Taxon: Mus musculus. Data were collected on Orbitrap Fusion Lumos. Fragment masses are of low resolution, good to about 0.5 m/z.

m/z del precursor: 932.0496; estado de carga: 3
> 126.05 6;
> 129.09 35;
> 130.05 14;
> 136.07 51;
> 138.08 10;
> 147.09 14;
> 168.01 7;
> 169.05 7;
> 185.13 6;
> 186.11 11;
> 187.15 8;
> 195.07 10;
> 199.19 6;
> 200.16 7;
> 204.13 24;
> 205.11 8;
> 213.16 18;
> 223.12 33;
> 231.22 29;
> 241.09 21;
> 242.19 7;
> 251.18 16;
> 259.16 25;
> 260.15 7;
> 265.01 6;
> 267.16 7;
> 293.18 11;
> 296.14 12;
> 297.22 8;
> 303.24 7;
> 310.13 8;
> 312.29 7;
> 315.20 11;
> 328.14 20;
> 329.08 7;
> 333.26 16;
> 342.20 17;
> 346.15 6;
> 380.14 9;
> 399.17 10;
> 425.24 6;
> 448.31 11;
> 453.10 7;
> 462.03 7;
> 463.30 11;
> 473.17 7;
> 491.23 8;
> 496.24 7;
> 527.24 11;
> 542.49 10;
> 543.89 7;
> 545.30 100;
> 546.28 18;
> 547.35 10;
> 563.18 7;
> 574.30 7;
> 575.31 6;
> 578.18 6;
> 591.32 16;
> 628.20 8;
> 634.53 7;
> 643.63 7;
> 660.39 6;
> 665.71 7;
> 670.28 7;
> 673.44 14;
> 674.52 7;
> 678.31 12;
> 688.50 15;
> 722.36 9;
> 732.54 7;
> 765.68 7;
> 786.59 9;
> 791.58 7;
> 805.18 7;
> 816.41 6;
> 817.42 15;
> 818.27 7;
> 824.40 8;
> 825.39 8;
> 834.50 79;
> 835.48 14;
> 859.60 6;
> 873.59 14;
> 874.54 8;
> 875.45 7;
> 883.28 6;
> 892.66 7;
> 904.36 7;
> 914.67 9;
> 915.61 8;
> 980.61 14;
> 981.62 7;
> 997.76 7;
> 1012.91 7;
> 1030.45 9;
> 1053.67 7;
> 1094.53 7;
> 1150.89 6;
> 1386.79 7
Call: EESYESSGEHESLT[+79.9663]M[+15.9949]ESLKPDEGK
Match probability: 65%
Runners-up: EESYESSGEHES[+79.9663]LTM[+15.9949]ESLKPDEGK 15%; EESYES[+79.9663]SGEHESLTM[+15.9949]ESLKPDEGK 10%; EESYESS[+79.9663]GEHESLTM[+15.9949]ESLKPDEGK 5%
Taxon: Mus musculus
Annotated peaks under the best match: y_1-H2O at 129.09; immonium Y at 136.07; y_1 at 147.09; y_2-H2O at 186.11; y_2 at 204.13; a_2 at 231.22; b_2-H2O at 241.09; b_2 at 259.16; y_3-H2O at 315.20; b_3-H2O at 328.14; y_3 at 333.26; b_3 at 346.15; y_4 at 448.31; b_4-H2O at 491.23; y_5-H2O at 527.24; y_5 at 545.30; y_5 13C at 546.28; y_6 at 673.44; y_6 13C at 674.52; y_12^2+ at 722.36; y_7 at 786.59; y_21^3+ at 817.42; y_8 at 873.59; y_8 13C at 874.54; y_16-H3PO4^2+ at 914.67; y_20-H3PO4^2+ at 1094.53